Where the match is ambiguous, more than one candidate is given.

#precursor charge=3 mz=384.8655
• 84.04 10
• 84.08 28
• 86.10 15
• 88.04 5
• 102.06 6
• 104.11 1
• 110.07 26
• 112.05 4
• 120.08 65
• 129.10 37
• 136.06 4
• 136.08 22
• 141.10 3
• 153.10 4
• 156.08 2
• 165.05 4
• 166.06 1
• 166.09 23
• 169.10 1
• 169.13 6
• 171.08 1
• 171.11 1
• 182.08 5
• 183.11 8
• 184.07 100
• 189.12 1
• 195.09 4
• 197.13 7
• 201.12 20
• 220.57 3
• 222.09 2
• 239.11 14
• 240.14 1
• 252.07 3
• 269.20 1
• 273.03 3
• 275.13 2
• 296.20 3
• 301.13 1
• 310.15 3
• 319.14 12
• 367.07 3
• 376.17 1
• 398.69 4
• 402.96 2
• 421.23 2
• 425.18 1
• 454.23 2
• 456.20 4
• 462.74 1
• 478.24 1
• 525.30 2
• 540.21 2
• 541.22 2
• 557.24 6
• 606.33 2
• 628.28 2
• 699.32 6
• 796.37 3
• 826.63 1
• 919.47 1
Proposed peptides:
* DIKPAATHHY [very high, 99%]
Error: +2.0 ppm; Bond coverage: 8 of 9; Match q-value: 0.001; From protein: Adenosine 5'-monophosphoramidase HINT3 (HINT3, Q9NQE9); Residues: 76-85; Protein's organism: Homo sapiens; Precursor neutral mass: 1151.575 Da; Order taken from the database: D1-I2
Annotation: imm(K-NH3) at 84.08, imm(H) at 110.07, imm(Y) at 136.08, a2 at 201.12, imm(L/I) at 86.10, y2 at 319.14, y4 at 557.24, y6 at 699.32, y1 at 182.08, a1 at 88.04, y3 at 456.20, y7++ at 398.69, int. ATH at 310.15, y7 at 796.37, y5 at 628.28, b5 at 525.30, y8-NH3++ at 454.23, int. THH at 376.17, int. PAATH at 478.24, y2-H2O at 301.13, y8++ at 462.74

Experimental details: The origin of the sample is Homo sapiens. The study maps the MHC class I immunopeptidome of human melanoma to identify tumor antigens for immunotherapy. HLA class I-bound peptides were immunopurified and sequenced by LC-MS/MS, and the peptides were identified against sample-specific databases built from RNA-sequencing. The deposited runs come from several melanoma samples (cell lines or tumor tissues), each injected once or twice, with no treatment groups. The sample: extract: MHC class I immunoprecipitated peptides. No enzymatic digestion preceded the measurement of these peptides. Acquisition instrument: orbitrap.